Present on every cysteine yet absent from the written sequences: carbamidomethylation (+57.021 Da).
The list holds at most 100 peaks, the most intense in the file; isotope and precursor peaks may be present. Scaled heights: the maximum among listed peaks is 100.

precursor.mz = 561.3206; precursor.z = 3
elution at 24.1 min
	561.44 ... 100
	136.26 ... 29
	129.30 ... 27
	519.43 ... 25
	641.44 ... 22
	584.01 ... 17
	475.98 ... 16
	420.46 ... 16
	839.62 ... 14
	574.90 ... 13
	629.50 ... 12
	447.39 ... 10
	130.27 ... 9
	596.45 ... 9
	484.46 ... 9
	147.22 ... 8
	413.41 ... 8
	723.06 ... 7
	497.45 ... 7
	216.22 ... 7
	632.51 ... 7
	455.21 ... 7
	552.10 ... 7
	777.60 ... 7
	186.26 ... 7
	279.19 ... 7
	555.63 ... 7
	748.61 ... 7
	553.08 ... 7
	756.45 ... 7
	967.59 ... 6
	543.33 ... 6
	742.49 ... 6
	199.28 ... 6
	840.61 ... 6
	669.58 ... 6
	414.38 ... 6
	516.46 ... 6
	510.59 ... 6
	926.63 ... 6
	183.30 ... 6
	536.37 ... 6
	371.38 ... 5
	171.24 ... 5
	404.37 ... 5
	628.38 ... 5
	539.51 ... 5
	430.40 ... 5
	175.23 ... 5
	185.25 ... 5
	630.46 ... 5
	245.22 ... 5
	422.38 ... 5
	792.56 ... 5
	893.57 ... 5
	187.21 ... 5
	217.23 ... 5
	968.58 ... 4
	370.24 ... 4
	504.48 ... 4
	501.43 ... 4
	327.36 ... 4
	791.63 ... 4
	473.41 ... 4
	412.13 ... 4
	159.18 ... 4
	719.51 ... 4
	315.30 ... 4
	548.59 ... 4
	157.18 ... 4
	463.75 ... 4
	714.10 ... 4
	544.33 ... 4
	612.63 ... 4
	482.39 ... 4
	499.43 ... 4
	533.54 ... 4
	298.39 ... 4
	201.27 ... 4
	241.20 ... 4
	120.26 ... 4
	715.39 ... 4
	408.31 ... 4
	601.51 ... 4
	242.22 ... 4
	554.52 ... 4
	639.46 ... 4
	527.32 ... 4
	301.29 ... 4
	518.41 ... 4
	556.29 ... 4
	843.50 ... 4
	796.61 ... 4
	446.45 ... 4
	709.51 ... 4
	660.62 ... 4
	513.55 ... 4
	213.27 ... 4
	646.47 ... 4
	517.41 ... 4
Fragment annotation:
129.30	y(1)-H2O+
147.22	y(1)+
186.26	b(2)+
301.29	b(3)+
420.46	y(7)++
422.38	b(8)++
430.40	b(4)+
516.46	y(4)+
555.63	p-H2O+++
574.90	b(11)-H2O++
584.01	b(11)++
628.38	b(6)+
629.50	y(5)+
630.46	y(5)+ iso1
742.49	y(6)+
756.45	b(7)+
777.60	y(14)++
839.62	y(7)+
840.61	y(7)+ iso1
843.50	b(8)+
926.63	y(8)+
Suggested sequence: KGDEPTKSPILQQLK
Match confidence: near certain, 99%
Other contenders: none
Mods: none
Chemical formula: C74H128N20O24
Theoretical neutral mass: 1680.9410 Da
Explained intensity: 25%
Bonds covered: 11 of 14
Precursor neutral mass: 1680.940 Da
Order not fixed by the main ion series: P5-T6, Q12-L14

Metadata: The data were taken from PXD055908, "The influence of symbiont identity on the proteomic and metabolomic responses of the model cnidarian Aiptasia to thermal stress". The sample material stems from Exaiptasia diaphana. Conditions of this sample: material: host tissue fraction (symbionts removed). The protease used was trypsin. Spectra were recorded on Orbitrap Fusion Lumos using HCD fragmentation. MS2 resolution: low (0.5 m/z tolerance).